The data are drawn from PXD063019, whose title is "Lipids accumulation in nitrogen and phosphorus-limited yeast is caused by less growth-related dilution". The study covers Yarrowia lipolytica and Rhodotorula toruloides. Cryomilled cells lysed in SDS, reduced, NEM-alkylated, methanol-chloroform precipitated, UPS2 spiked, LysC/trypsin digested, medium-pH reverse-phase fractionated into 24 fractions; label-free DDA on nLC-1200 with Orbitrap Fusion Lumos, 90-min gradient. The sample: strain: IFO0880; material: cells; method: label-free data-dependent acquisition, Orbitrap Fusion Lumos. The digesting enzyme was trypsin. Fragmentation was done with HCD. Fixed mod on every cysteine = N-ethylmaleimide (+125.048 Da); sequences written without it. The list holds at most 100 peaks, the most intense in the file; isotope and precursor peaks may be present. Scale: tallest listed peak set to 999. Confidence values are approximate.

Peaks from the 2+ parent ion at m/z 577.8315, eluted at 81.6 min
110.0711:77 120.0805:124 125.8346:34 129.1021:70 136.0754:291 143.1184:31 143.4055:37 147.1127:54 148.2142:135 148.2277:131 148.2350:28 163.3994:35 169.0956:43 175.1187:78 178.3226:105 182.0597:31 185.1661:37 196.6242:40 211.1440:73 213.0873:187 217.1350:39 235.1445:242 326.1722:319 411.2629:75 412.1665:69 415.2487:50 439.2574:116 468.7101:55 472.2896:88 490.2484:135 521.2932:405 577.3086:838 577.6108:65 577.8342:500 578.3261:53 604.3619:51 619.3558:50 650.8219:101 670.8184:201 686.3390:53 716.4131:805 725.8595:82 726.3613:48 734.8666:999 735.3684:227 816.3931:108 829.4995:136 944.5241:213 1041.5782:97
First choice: IPDLPFPSLR
P(correct): 0.99
Competing matches: -
Theoretical neutral mass: 1153.6495 Da; Bonds covered: 7 of 9; Residues whose order the peaks leave open: P7-L9
Peak identities:
175.1187  y1
472.2896  y4
619.3558  y5
716.4131  y6
829.4995  y7
415.2487  y7²⁺
944.5241  y8
1041.5782  y9
521.2932  y9²⁺
211.1440  b2
326.1722  b3
439.2574  b4
411.2629  a4
577.8342  p²⁺
213.0873  int PD
120.0805  imm. F